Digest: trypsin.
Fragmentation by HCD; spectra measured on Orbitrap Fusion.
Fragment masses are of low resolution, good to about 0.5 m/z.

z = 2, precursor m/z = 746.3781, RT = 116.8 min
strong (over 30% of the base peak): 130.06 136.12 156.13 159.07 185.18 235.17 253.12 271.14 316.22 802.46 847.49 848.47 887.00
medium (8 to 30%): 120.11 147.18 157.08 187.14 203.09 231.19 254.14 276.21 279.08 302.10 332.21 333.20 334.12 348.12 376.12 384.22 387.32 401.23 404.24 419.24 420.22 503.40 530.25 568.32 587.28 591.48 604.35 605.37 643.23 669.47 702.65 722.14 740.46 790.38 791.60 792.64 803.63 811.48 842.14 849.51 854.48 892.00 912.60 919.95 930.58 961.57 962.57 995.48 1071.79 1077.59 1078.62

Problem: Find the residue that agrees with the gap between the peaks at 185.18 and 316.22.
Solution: Taking the difference yields 131.04, in agreement with methionine (M), residue mass 131.04.

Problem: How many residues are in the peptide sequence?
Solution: Number of residues: 13.

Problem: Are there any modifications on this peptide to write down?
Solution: None to report.

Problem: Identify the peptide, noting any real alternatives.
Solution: IAMVFQSFALMPH (99%)

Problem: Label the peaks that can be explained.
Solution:
ion	m/z
y1	156.13
y2	253.12
y3	384.22
y5	568.32
y7	802.46
y8	930.58
y9	1077.59
b2	185.18
b3	316.22
b9	995.48
y2-H2O	235.17
a4	387.32
imm(F)	120.11
y7 isotope	803.63

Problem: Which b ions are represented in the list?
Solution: b2, b3 and b9.

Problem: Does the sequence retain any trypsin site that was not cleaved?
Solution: Count: 0.

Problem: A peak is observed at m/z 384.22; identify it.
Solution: You are looking at y3 at m/z 384.22, which corresponds to the last 3 residues (MPH), charge 1+.

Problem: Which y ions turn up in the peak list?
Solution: y1, y2, y3, y5, y7, y8 and y9.